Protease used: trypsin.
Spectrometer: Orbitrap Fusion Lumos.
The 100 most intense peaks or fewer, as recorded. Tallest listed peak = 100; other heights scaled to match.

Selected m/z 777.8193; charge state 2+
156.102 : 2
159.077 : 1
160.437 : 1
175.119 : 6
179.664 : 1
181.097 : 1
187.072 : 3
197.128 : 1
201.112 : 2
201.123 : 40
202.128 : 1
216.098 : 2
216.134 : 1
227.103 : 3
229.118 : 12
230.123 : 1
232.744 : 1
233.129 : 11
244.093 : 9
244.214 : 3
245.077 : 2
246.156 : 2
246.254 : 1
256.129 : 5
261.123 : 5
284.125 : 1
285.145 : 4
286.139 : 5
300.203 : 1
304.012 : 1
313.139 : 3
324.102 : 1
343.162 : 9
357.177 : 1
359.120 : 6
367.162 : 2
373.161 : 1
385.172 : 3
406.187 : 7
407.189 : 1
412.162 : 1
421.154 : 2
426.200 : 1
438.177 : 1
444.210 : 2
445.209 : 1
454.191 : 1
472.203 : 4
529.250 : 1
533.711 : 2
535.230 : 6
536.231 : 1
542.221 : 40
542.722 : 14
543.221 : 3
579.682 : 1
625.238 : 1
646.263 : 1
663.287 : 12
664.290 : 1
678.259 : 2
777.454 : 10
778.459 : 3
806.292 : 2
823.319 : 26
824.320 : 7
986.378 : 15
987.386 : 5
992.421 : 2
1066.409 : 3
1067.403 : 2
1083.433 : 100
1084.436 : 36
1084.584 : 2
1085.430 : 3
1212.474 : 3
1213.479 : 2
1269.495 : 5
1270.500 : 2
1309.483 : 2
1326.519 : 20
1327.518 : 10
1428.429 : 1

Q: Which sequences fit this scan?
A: DIGGEPYC[Carbamidomethyl]QEC[Carbamidomethyl]AR
Est. probability: 99%

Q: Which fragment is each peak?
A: 159.077 int(GE-28), 175.119 y1, 187.072 int(GE), 201.123 a2, 202.128 a2+i, 227.103 int(EP), 229.118 b2, 230.123 b2+i, 233.129 int(PY-28), 244.093 int(GGE), 246.156 y2, 261.123 int(PY), 284.125 int(GEP), 286.139 b3, 324.102 int(YC[Carbamidomethyl]), 343.162 b4, 357.177 int(IGGE), 406.187 y3, 407.189 y3+i, 412.162 y6^2, 421.154 int(PYC[Carbamidomethyl]), 444.210 a5, 445.209 a5+i, 454.191 b5-18, 472.203 b5, 533.711 y8-17^2, 535.230 y4, 536.231 y4+i, 542.221 y8^2, 542.722 y8^2+i, 543.221 y8^2+2i, 646.263 y5-17, 663.287 y5, 664.290 y5+i, 678.259 int(PYC[Carbamidomethyl]QE), 806.292 y6-17, 823.319 y6, 824.320 y6+i, 986.378 y7, 987.386 y7+i, 1066.409 y8-17, 1067.403 y8-17+i, 1083.433 y8, 1084.436 y8+i, 1085.430 y8+2i, 1212.474 y9, 1213.479 y9+i, 1269.495 y10, 1270.500 y10+i, 1309.483 b11, 1326.519 y11, 1327.518 y11+i

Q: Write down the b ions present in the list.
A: b2, b3, b4, b5 and b11.

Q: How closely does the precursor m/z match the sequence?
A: Computed m/z 777.8192, giving +0.1 ppm error.

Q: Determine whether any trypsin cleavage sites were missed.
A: None.

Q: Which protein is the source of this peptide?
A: LIM zinc finger domain containing protein (EHI_001070, C4M1I7), residues 132 to 144.